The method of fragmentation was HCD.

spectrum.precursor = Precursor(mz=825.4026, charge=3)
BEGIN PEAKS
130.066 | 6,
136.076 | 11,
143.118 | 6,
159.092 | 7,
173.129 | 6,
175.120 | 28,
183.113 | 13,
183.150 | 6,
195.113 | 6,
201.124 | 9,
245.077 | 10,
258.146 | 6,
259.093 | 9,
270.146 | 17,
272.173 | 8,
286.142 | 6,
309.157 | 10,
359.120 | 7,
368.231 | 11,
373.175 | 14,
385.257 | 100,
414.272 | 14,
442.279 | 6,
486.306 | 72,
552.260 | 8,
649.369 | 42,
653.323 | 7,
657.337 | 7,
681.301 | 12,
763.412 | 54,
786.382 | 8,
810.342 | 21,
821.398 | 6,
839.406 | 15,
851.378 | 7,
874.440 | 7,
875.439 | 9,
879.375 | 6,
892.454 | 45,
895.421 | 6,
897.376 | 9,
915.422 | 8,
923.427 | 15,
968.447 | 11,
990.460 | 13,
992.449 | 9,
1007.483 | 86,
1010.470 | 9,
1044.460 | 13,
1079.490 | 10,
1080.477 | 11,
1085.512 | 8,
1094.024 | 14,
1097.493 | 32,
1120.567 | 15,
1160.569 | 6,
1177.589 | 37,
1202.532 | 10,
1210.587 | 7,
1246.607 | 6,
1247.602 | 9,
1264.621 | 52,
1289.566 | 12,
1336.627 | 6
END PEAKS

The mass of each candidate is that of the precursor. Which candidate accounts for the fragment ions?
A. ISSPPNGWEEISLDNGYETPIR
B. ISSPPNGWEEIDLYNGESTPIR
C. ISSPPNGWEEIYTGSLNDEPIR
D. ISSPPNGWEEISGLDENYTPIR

Option D: ISSPPNGWEEISGLDENYTPIR.

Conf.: near certain
Peaks accounted for: 175.12: y1, 385.26: y3, 486.31: y4, 649.37: y5, 763.41: y6, 892.45: y7, 1007.48: y8, 1120.57: y9, 1177.59: y10, 1264.62: y11, 1094.02: y19++, 201.12: b2, 653.32: b7, 839.41: b8, 968.45: b9, 1097.49: b10, 1210.59: b11, 368.23: y3-NH3, 874.44: y7-H2O, 990.46: y8-NH3, 1160.57: y10-NH3, 1246.61: y11-H2O, 1247.60: y11-NH3, 1085.51: y19-NH3++, 183.11: b2-H2O, 270.15: b3-H2O, 821.40: b8-H2O, 1079.49: b10-H2O, 1080.48: b10-NH3, 1336.63: b13-H2O, 173.13: a2, 195.11: PP internal, 245.08: DE internal, 258.15: ISG internal, 259.09: EE internal, 286.14: GLD internal, 309.16: PPN internal, 359.12: DEN internal, 373.18: SGLD internal, 552.26: PPNGW internal, 681.30: PPNGWE internal, 136.08: immonium Y, 159.09: immonium W